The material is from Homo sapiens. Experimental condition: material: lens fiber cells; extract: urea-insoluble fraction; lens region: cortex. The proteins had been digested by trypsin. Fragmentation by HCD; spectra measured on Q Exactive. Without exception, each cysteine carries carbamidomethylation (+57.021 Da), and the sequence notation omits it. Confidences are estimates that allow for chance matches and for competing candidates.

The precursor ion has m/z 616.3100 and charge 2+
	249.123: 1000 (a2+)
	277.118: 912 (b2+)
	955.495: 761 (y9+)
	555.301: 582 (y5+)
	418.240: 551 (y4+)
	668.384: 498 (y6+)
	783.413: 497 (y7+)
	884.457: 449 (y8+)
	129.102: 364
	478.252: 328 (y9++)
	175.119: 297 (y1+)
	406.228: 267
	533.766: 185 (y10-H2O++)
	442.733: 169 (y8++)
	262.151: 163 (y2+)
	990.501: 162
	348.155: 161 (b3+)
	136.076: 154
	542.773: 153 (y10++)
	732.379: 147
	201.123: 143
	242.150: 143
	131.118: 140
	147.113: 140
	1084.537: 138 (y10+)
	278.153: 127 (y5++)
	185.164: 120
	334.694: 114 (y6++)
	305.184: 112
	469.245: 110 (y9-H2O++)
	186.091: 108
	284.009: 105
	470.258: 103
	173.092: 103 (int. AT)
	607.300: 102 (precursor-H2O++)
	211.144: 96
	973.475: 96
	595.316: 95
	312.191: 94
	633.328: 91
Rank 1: FEATDLHGVSR
How sure: very high
Calculated monoisotopic mass: 1230.5993 Da | Precursor error: +5.0 ppm | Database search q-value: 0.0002 | Protein match: Lengsin (LGSN, Q5TDP6) | Residues: 90-100 | Neutral mass: 1230.605 Da | Residues whose order the peaks leave open: G8-V9